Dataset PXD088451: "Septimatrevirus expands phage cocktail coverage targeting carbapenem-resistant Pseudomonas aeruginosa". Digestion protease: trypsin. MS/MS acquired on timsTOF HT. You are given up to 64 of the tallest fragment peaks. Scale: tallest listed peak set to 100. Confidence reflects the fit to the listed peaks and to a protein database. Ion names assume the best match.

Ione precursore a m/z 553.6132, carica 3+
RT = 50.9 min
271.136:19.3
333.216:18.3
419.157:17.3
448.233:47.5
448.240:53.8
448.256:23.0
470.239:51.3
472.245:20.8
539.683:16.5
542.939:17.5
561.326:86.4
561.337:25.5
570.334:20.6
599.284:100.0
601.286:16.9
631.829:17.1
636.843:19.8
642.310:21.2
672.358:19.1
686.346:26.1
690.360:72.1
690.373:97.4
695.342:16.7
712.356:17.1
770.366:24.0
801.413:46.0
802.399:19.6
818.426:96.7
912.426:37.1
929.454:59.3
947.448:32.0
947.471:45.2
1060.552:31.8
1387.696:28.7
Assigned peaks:
y3 333.216
y4 448.240
y5 561.326
y6 690.360
y7 818.426
y8 947.471
y9 1060.552
b3 271.136
b5 470.239
b6 599.284
b7 712.356
y6-H2O 672.358
y7-NH3 801.413
y8-H2O 929.454
y12-NH3²⁺ 686.346
b7-NH3 695.342
What it could be:
1. AQAQAEIEQELN(deam)SVK (prob. 0.98)
Modified residues: deamidation on N12
Calculated mass: 1657.8159 Da
Explained intensity: 60%
Bonds covered: 9 of 14
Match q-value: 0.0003